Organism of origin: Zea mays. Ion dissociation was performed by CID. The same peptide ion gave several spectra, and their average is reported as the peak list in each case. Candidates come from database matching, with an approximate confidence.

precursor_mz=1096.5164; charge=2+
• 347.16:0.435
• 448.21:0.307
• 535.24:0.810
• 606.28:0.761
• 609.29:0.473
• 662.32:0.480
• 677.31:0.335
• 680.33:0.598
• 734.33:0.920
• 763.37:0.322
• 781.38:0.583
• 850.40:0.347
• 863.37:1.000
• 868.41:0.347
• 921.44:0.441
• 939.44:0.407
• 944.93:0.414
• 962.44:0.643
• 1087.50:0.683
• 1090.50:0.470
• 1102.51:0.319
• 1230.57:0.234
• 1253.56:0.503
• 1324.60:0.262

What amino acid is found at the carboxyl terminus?
Arginine, R.

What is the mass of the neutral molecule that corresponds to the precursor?
2191.018 Da, which is the difference m/z − 1.00728 multiplied by 2.

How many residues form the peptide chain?
22 amino acid residues.

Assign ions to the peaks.
y(3) +N(deam)GR	347.16
y(4) +T	448.21
y(5) +S	535.24
y(6) +A	606.28
y(7) +A	677.31
y(8) +G	734.33
y(9) +E	863.37
y(10) +V	962.44
y(11) +Q	1090.50
y(12) +Y	1253.56
y(13) +A	1324.60
y(19)^2	944.93
b(6)	609.29
b(7) +A	680.33
b(8) +T	781.38
b(9) +S	868.41
b(10) +A	939.44
b(11) +Y	1102.51
b(12) +Q	1230.57
b(7)-H2O	662.32
b(8)-H2O	763.37
b(9)-H2O	850.40
b(10)-H2O	921.44
precursor-H2O^2	1087.50

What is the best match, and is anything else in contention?
GFVFGTATSAYQVEGAASTN(deam)GR (confidence 99%)

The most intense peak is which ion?
mz=863.37; ion=y(9); description=the last 9 residues (EGAASTNGR), charge 1+

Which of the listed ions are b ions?
b6, b7, b8, b9, b10, b11 and b12.

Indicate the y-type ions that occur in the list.
y3, y4, y5, y6, y7, y8, y9, y10, y11, y12, y13 and y19.